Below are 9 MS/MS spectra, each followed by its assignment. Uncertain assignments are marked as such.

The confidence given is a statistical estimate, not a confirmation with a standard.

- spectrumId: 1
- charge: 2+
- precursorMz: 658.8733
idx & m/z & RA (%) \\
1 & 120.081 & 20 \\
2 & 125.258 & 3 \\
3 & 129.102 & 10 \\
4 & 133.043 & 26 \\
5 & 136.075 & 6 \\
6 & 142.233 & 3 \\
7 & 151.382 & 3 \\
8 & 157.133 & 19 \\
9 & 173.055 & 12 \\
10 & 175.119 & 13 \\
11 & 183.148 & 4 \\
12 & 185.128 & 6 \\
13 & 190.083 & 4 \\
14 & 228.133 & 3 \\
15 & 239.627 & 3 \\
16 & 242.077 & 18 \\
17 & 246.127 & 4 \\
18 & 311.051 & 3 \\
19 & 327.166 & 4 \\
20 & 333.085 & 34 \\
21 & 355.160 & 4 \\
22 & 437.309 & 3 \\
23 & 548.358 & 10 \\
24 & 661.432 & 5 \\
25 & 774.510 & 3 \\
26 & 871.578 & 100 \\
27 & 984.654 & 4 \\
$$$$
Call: unknown
Observed mass: 1315.732 Da

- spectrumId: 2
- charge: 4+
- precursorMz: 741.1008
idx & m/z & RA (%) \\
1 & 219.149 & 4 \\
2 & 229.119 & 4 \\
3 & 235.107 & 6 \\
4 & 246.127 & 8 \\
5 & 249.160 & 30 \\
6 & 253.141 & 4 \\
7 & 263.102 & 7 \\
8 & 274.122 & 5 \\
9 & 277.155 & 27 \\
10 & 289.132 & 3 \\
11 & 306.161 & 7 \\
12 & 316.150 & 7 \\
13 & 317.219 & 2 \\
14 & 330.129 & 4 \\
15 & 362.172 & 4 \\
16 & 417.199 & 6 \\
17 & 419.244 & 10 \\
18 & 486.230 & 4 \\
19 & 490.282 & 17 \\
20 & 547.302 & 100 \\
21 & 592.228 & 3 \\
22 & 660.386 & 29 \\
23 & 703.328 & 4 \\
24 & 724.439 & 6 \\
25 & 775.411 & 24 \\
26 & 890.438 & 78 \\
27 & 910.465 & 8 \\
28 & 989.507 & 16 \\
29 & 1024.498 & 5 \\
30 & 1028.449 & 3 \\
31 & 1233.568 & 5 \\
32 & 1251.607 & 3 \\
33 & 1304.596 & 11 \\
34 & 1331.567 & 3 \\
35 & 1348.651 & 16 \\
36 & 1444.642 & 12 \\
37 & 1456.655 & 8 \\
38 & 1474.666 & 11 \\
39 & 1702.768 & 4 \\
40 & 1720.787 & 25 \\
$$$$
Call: unknown
Observed mass: 2960.374 Da

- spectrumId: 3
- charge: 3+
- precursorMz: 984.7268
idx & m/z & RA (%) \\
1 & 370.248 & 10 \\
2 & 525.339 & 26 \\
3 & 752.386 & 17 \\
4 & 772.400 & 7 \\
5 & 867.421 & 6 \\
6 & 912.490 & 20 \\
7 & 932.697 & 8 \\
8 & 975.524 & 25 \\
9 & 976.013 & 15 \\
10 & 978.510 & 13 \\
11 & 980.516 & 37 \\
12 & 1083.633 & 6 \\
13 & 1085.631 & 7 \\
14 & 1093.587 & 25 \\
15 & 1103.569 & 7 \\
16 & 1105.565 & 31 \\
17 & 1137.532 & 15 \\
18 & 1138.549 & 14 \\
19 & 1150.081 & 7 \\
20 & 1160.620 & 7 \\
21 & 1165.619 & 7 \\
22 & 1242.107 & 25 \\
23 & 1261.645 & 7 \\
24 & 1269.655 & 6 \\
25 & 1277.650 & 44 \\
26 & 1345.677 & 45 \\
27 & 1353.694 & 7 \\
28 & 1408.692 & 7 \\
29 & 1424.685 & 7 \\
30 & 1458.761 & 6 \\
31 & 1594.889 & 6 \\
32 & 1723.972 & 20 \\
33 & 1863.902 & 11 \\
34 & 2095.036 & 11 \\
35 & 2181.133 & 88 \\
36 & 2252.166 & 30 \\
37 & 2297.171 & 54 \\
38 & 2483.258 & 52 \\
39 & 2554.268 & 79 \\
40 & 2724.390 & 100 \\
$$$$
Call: no confident match
Observed mass: 2951.159 Da

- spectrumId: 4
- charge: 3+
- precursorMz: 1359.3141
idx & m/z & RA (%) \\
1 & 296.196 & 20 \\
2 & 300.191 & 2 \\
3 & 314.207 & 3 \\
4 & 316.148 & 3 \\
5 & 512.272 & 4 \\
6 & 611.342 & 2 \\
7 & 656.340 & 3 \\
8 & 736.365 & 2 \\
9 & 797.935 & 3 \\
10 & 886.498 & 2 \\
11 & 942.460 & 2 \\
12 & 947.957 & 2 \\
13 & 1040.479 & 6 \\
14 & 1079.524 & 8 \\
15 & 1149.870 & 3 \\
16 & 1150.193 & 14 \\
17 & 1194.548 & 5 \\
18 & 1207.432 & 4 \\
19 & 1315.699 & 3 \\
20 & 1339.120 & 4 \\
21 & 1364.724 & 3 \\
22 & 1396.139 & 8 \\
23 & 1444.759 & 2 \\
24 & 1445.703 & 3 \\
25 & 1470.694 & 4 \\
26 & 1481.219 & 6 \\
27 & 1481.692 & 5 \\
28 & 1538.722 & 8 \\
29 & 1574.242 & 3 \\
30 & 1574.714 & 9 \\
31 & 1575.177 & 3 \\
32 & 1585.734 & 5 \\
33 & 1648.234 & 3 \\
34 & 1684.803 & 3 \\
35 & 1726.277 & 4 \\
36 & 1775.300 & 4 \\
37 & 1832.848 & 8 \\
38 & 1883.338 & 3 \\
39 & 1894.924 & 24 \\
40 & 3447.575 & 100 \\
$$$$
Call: LTVVDTPGFADAVDNTYSWEPIVDYIDHQFESYLR
Match confidence: good, 90%
Theoretical neutral mass: 4074.9163 Da; Bonds covered: 9 of 34; Observed mass: 4074.920 Da; Order taken from the database: L1-V3, V4-T6, P7-E20, P21-I22, Y25-I26, Q29-R35
Peak annotations:
* 296.196 = b3-H2O
* 300.191 = int. TVV
* 314.207 = b3
* 316.148 = int. VDT
* 611.342 = b6-H2O
* 942.460 = y7
* 947.957 = y15 2+
* 1079.524 = y8
* 1194.548 = y9
* 1470.694 = y11
* 1585.734 = y12
* 1684.803 = y13
* 1894.924 = y15
* 3447.575 = y29

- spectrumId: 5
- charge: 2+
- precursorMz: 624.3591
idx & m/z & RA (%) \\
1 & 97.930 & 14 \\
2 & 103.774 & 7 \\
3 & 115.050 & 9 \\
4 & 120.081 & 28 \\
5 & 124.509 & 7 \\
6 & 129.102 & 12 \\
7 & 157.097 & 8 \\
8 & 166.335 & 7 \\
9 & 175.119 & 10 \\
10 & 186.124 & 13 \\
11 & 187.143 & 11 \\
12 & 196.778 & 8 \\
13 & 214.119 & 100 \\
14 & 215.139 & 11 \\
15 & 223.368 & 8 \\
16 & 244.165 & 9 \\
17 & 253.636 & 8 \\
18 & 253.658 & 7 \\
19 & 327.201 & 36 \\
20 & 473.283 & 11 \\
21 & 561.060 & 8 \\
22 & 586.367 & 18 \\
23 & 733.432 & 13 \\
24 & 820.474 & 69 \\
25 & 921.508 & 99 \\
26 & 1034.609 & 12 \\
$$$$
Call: no peptide assigned
Observed mass: 1246.704 Da

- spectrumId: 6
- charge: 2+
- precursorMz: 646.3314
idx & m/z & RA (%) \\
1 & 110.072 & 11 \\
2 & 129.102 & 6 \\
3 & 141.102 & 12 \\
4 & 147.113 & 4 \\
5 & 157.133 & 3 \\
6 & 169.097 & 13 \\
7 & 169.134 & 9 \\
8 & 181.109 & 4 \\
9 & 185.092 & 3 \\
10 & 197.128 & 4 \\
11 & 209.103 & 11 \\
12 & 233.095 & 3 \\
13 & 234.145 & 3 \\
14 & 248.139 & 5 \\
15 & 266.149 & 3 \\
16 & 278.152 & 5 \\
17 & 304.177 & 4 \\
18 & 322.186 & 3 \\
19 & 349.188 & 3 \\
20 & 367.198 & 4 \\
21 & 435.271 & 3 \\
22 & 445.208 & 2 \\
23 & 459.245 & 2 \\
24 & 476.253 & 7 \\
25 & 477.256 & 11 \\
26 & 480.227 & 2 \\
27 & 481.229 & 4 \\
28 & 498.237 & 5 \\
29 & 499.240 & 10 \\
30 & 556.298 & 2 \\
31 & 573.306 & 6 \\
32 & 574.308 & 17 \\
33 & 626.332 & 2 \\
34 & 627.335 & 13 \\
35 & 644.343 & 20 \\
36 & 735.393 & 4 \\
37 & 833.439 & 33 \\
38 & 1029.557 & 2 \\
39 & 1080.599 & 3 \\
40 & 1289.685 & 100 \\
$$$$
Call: AIAEMDSVTIGGK
Match confidence: tentative, 50%
Observed mass: 1290.648 Da
Peak annotations:
* 129.102 = y1-H2O
* 147.113 = y1
* 157.133 = a2
* 367.198 = b4-H2O
* 498.237 = b5-H2O

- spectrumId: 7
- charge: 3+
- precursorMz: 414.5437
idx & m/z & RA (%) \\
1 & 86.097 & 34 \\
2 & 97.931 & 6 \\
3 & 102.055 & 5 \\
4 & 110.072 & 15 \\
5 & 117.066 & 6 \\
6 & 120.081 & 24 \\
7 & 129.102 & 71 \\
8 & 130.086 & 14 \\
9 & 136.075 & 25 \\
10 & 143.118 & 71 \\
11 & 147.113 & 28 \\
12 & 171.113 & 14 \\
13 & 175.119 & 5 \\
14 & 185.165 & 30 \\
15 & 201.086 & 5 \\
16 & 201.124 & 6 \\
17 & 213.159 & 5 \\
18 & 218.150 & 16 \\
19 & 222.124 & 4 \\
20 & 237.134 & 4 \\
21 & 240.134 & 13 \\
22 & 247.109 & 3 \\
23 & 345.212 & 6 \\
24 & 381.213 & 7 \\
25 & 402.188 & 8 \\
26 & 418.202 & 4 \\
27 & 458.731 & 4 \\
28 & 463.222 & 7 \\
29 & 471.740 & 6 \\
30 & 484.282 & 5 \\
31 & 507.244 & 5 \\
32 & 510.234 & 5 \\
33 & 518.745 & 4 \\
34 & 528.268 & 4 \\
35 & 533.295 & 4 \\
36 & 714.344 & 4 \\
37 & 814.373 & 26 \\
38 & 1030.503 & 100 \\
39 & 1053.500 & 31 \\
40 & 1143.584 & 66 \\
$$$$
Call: AVEKGDNFYAK
Match confidence: firm, 99%
Theoretical neutral mass: 1240.6088 Da; Bonds covered: 7 of 10; Observed mass: 1240.609 Da; Order taken from the database: A1-V2, G5-N7
Peak annotations:
* 102.055 = immonium E
* 120.081 = immonium F
* 129.102 = y1-H2O
* 130.086 = y1-NH3
* 136.075 = immonium Y
* 143.118 = a2
* 147.113 = y1
* 171.113 = b2
* 201.124 = y2-NH3
* 218.150 = y2
* 381.213 = y3
* 463.222 = y8-NH3 2+
* 471.740 = y8 2+
* 714.344 = b7
* 814.373 = y7
* 1053.500 = y9-H2O

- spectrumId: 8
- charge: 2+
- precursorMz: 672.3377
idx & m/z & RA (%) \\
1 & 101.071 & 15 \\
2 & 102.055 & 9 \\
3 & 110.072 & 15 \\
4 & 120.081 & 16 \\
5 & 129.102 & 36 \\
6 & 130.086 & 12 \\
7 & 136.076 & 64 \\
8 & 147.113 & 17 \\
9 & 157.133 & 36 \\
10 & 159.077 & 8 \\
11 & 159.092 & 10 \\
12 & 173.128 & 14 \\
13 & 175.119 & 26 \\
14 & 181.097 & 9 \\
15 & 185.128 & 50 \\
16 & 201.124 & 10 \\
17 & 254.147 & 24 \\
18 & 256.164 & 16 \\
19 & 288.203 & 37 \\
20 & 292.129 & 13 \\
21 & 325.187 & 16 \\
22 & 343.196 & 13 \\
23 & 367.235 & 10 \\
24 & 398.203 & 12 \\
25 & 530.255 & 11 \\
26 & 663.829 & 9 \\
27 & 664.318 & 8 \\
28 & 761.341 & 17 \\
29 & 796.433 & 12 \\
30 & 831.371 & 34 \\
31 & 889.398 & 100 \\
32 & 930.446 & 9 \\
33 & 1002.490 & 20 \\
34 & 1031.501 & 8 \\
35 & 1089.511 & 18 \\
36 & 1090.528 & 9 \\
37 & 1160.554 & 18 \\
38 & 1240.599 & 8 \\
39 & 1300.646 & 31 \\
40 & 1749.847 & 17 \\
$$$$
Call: no confident match
Observed mass: 1342.661 Da

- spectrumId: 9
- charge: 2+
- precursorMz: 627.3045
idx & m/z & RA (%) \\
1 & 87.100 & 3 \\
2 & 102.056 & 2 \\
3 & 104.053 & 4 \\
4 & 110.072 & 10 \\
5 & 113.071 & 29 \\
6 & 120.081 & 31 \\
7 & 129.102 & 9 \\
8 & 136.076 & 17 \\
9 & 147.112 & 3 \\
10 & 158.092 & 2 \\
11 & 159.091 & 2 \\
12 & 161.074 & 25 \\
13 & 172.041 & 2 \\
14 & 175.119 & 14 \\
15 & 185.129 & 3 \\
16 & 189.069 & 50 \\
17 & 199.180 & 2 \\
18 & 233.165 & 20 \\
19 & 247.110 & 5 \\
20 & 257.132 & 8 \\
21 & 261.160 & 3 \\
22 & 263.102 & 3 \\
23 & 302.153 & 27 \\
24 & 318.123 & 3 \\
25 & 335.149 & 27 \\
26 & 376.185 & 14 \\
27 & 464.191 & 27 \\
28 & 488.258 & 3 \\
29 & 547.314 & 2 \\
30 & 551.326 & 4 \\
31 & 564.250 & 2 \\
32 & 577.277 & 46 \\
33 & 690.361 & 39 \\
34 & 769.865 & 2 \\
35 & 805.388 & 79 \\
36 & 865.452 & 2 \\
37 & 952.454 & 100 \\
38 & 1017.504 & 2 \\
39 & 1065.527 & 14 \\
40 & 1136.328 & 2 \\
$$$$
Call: no confident match
Observed mass: 1252.594 Da

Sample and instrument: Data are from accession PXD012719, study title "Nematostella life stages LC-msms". Species sampled: Nematostella vectensis. The study compares proteomes, especially toxin abundances, across life stages of the sea anemone Nematostella vectensis. Unfertilized eggs (4 replicates) were re-run separately from other stages to avoid carry-over of abundant adult toxins, and one adult female sample was re-run for comparability with the earlier dataset. Digestion: trypsin. MS used: Q Exactive. Note that fragments of known charge are reported as if singly charged.